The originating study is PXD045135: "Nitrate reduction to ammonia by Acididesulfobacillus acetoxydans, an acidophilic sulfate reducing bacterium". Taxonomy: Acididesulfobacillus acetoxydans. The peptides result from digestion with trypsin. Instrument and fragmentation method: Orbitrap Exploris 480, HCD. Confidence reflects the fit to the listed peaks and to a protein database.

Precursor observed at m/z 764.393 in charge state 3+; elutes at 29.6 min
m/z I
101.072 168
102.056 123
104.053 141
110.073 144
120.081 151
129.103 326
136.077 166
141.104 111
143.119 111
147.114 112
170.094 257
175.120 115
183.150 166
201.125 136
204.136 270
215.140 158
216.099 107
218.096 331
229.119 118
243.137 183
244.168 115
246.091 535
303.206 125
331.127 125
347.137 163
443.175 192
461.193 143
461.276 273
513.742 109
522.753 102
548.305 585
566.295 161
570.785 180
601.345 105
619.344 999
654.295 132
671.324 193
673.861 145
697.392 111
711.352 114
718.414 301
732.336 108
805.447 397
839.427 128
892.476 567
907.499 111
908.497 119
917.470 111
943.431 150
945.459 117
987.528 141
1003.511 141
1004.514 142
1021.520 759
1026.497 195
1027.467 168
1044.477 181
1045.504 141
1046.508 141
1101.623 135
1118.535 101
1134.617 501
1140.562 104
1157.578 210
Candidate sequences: {"NMTNPISGQTLIESSVASGTVGK": 0.99}
Elemental formula: C95H163N27O36S
Monoisotopic mass: 2290.1475 Da
Share of listed intensity explained: 70%
Bonds covered: 17 of 22
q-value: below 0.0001
Species: Acididesulfobacillus acetoxydans
Order not shown by the fragments: N1-M2, P5-I6, S7-Q9, G19-T20
Annotated peaks: y7 = 619.34 | y11 = 1021.52 | y6 = 548.31 | y10 = 892.48 | b2 = 246.09 | y12 = 1134.62 | y9 = 805.45 | a2 = 218.10 | y1-H2O = 129.10 | y8 = 718.41 | y5 = 461.28 | y2 = 204.14 | b11 = 1157.58 | b6 = 671.32 | b4-H2O = 443.18 | internal-IE = 243.14 | b10 = 1044.48 | Q immonium = 101.07 | b10-NH3 = 1027.47 | b3 = 347.14 | internal-TL = 215.14 | b9 = 943.43 | b4 = 461.19 | y11-NH3 = 1004.51 | M immonium = 104.05 | y11-H2O = 1003.51 | internal-IS = 201.13 | b6-NH3 = 654.30 | y3 = 303.21 | E immonium = 102.06 | y1 = 147.11 | y19-NH3++ = 907.50 | internal-TN = 216.10 | y7-H2O = 601.35 | b11-NH3 = 1140.56